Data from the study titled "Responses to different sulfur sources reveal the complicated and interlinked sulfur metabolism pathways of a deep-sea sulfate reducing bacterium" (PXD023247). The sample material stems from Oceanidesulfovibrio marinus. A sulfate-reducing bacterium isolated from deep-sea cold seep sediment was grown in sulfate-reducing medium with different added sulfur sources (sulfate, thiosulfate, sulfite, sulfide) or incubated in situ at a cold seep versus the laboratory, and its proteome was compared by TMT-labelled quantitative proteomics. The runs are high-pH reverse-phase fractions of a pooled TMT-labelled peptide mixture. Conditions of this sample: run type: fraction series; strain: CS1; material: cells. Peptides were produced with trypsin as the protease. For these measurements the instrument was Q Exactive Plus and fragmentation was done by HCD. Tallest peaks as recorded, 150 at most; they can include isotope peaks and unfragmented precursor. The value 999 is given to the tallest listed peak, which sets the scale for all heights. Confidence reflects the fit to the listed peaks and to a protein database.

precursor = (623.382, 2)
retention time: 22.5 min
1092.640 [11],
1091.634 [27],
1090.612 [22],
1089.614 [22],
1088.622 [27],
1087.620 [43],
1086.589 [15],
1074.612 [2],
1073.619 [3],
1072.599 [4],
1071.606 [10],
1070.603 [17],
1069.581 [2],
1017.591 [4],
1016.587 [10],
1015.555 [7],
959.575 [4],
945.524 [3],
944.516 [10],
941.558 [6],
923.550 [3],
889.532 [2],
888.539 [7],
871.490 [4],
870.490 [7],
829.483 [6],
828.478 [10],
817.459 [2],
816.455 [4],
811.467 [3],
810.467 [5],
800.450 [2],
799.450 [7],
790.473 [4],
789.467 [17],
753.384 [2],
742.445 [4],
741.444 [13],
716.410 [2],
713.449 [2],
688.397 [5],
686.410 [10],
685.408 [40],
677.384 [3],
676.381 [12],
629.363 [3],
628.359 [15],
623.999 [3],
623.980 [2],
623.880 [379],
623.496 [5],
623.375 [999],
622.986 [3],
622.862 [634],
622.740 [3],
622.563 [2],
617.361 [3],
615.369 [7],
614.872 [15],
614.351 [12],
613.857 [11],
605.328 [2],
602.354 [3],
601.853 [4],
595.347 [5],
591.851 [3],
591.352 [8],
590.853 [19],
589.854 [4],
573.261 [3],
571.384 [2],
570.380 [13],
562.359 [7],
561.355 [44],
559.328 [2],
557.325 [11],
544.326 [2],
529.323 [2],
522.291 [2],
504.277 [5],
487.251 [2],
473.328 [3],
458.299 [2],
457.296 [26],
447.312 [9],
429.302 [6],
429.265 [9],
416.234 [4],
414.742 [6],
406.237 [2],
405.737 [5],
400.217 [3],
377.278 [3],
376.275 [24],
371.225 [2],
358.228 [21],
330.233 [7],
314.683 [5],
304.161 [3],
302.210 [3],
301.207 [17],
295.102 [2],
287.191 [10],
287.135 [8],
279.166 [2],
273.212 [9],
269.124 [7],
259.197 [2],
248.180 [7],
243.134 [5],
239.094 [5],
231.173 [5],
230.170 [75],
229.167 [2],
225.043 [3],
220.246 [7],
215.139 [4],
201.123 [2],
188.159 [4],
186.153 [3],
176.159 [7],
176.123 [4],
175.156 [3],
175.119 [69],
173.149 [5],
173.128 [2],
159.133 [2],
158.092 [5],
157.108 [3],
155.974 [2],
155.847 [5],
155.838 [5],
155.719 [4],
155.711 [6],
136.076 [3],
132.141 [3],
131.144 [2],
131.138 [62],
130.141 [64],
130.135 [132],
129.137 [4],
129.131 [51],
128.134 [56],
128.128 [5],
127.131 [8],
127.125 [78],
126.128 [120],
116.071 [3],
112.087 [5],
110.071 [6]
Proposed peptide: [TMT6plex]-GAVLDNAK[TMT6plex] - near certain
Modified residues: a TMT 6/10/11-plex tag on the N-terminus and a TMT 6/10/11-plex tag on K8 | Chemical formula: C49[13C]8H98N12[15N]2O16 | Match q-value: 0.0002 | Precursor neutral mass: 1244.749 Da
Annotation: 130.135 = tag reporter, 126.128 = tag reporter, 127.125 = tag reporter, 230.170 = tag ion, 130.141 = tag reporter, 131.138 = tag reporter, 128.134 = tag reporter, 129.131 = tag reporter, 561.355 = y3, 685.408 = b5, 457.296 = b3, 376.275 = y1, 358.228 = b2, 789.467 = y5, 614.872 = prec-NH3(2+), 570.380 = b4, 676.381 = y4, 686.410 = b5 13C, 287.191 = b1, 447.312 = y2, 127.131 = tag reporter, 330.233 = a2, 615.369 = prec-NH3(2+) 13C, 562.359 = y3 13C, 870.490 = b7, 888.539 = y6, 799.450 = b6, 429.302 = a3, 941.558 = y7-H2O, 128.128 = tag reporter, 231.173 = tag ion 13C, 129.137 = tag reporter, 790.473 = y5 13C, 871.490 = b7 13C, 959.575 = y7, 677.384 = y4 13C, 132.141 = tag reporter 13C, 377.278 = y1 13C, 571.384 = b4 13C, 544.326 = y3-NH3, 800.450 = b6 13C, 131.144 = tag reporter, 458.299 = b3 13C, 259.197 = a1
Probably mixed in: [TMT6plex]-AQQALSLER (2+, m/z 622.86): 175.119 = y1, 304.161 = y2, 429.265 = b2, 504.277 = y4, 557.325 = b3, 617.361 = y5, 628.359 = b4, 688.397 = y6, 741.444 = b5, 816.455 = y7, 828.478 = b6, 944.516 = y8, 1070.603 = b8